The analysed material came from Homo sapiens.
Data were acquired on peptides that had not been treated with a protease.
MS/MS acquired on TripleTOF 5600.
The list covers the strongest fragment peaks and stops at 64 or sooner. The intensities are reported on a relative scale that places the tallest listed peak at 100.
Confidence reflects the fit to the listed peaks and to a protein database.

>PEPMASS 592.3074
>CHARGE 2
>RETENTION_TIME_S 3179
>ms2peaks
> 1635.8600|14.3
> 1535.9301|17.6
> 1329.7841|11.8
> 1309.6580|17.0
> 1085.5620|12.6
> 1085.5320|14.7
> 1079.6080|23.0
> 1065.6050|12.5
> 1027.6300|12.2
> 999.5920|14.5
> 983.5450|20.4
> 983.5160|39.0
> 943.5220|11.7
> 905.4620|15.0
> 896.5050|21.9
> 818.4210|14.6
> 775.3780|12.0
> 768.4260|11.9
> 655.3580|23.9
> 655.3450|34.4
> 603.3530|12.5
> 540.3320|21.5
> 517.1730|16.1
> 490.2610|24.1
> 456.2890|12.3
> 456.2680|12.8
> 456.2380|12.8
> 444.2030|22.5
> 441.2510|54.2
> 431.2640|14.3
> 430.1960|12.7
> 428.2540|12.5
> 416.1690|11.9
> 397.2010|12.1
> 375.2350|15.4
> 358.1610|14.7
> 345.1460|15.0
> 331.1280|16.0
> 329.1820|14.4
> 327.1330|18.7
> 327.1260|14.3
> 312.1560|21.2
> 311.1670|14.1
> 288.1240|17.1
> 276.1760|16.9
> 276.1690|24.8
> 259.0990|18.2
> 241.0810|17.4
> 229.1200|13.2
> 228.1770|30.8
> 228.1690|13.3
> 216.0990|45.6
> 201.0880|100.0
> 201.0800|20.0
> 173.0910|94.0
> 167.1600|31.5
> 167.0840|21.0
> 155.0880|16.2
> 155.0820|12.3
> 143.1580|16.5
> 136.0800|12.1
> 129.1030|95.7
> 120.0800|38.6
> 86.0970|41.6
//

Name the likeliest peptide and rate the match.
* AESGAIDVKFF 99%

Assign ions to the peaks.
86.10 = immonium L/I, 120.08 = immonium F, 173.09 = a2, 201.09 = b2, 216.10 = internal-SGA, 288.12 = b3, 327.13 = b4-H2O, 329.18 = internal-SGAI, 345.15 = b4, 441.25 = y3, 655.35 = y5, 768.43 = y6, 896.51 = y8, 983.52 = y9

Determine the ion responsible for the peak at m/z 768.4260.
mz=768.4260; ion=y6; description=the last 6 residues (IDVKFF), charge 1+